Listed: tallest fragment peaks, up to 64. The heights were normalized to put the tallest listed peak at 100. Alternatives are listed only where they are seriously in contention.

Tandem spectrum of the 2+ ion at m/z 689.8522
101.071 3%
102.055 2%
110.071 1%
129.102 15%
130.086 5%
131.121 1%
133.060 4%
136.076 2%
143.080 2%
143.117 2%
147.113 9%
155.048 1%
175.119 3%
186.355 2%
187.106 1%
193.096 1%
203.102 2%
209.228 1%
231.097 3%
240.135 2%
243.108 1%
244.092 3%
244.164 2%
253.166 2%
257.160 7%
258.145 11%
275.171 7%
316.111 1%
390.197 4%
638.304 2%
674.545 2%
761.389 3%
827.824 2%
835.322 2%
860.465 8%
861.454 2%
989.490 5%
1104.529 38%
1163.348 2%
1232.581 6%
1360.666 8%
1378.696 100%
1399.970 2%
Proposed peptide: LRFE[+57.0215]SAVEDQK (uncertain)
Interpreted peaks: y1 +K 147.113, y2 +Q 275.171, y3 +D 390.197, b6 761.389, b7 +V 860.465, b8 +E 989.490, b9 +D 1104.529, b10 +Q 1232.581, y1-H2O 129.102, y1-NH3 130.086, y2-H2O 257.160, y2-NH3 258.145, b2-NH3 253.166, precursor 1378.696, Imm-Q 101.071, Imm-E 102.055

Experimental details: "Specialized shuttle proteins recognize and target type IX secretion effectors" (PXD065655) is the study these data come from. Organism: Flavobacterium johnsoniae. Recorded for this sample: strain: CJ1827 (streptomycin-resistant derivative of ATCC 17061); material: cell lysate; medium: Casitone Yeast Extract (CYE); extract: anti-GFP co-immunoprecipitation after DSSO cross-linking. Proteolysis: trypsin. The spectra were recorded on Q Exactive Plus. These are deconvoluted peaks, so an ion of higher charge, the precursor included, can appear at its 1+ m/z.